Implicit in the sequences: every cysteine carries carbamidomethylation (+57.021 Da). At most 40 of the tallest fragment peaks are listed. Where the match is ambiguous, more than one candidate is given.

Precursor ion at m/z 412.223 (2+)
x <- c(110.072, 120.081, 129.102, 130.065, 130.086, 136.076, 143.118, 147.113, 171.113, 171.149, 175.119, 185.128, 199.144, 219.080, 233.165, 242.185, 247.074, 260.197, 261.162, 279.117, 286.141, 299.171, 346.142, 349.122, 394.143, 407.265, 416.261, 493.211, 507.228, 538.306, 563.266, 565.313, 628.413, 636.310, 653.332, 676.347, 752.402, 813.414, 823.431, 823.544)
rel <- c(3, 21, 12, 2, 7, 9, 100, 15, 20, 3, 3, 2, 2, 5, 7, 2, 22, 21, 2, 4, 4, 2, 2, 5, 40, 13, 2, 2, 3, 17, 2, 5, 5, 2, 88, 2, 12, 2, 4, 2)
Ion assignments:
m/z 147.113: y1
m/z 260.197: y2
m/z 407.265: y3
m/z 538.306: y4
m/z 653.332: y5
m/z 752.402: y6
m/z 171.113: b2
m/z 286.141: b3
m/z 129.102: y1-H2O
m/z 130.086: y1-NH3
m/z 242.185: y2-H2O
m/z 636.310: y5-NH3
m/z 143.118: a2
m/z 219.080: int. DM-CO
m/z 233.165: int. FI-CO
m/z 247.074: int. DM
m/z 261.162: int. FI
m/z 279.117: int. MF
m/z 346.142: int. VDM
m/z 394.143: int. DMF
m/z 493.211: int. VDMF
m/z 507.228: int. DMFI
m/z 120.081: F immonium
Match: AVDMFIK
P(correct): 0.99
Also possible: none
Intensity explained: 88%
Cleavages seen: 6 of 6
Precursor neutral mass: 822.431 Da

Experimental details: Proteolysis was carried out with trypsin. The peak lists were processed by MaxQuant, which moves fragments of known charge to their 1+ m/z.